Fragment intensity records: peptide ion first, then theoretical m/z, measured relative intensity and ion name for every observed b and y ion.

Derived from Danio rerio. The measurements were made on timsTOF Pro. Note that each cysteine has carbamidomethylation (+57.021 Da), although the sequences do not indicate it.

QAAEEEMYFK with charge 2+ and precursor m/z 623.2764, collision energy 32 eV
271.140 8 b3
294.181 56 y2
457.245 100 y3
529.225 37 b5
588.285 53 y4
658.268 8 b6
717.328 88 y5
846.370 49 y6
975.413 40 y7
1046.450 16 y8
1117.487 9 y9

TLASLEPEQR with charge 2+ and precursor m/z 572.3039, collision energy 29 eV
215.139 67 b2
286.176 32 b3
303.178 32 y2
373.208 45 b4
486.292 42 b5
529.273 77 y4
615.335 12 b6
658.315 45 y5
771.400 96 y6
858.432 52 y7
929.469 100 y8
1042.553 17 y9

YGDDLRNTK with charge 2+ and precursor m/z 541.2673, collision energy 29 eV
248.160 24 y2
336.119 43 b3
362.203 47 y3
451.146 29 b4
518.305 33 y4
564.230 12 b5
631.389 74 y5
720.331 5 b6
746.416 30 y6
834.374 18 b7
861.442 39 y7
918.464 100 y8
935.422 3 b8